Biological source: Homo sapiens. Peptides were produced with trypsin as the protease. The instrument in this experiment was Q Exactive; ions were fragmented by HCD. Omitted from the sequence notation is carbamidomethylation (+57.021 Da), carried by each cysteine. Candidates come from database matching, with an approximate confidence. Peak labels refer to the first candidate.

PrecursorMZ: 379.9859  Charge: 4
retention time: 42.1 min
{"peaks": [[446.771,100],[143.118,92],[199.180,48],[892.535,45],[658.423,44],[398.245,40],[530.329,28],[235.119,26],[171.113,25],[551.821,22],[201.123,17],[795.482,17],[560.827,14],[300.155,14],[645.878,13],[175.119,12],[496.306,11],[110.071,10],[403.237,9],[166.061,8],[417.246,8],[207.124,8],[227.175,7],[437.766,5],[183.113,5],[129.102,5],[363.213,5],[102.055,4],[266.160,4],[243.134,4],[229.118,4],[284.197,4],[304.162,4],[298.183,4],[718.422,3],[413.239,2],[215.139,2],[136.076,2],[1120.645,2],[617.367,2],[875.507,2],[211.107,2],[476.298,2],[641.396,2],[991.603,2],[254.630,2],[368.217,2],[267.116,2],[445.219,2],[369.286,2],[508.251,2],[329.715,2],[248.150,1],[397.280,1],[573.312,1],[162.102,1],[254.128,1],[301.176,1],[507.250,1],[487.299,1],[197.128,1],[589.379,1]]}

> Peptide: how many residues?
Number of residues: 13.

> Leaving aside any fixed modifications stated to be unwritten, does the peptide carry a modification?
No, nothing to report.

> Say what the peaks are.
{"Imm-E": 102.055, "Imm-H": 110.071, "int. IG-28": 143.118, "int. IG": 171.113, "y(1)": 175.119, "int. VP": 197.128, "a(2)": 199.180, "int. EV-28": 201.123, "int. PH-28": 207.124, "int. EV-18": 211.107, "int. IE-28": 215.139, "b(2)": 227.175, "int. EV": 229.118, "int. PH": 235.119, "int. IE": 243.134, "int. HK": 266.160, "b(3)": 284.197, "y(7)^3": 298.183, "int. GIE": 300.155, "y(2)": 304.162, "y(5)^2": 329.715, "int. PHK": 363.213, "a(4)": 369.286, "b(4)": 397.280, "y(6)^2": 398.245, "int. IGIE": 413.239, "y(3)": 417.246, "y(7)-18^2": 437.766, "y(7)^2": 446.771, "int. PHKL": 476.298, "y(8)-18^2": 487.299, "y(8)^2": 496.306, "y(4)": 530.329, "y(9)-18^2": 551.821, "y(9)^2": 560.827, "int. PHKLL": 589.379, "y(10)^2": 617.367, "y(5)-17": 641.396, "y(11)^2": 645.878, "y(5)": 658.423, "int. PHKLLE": 718.422, "y(6)": 795.482, "y(7)-17": 875.507, "y(7)": 892.535, "y(8)": 991.603, "y(9)": 1120.645}

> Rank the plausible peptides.
1) LIGIEVPHKLLER [0.99]

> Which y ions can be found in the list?
y1, y2, y3, y4, y5, y6, y7, y8, y9, y10 and y11.

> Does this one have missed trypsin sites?
1, on the C-terminal side of K9.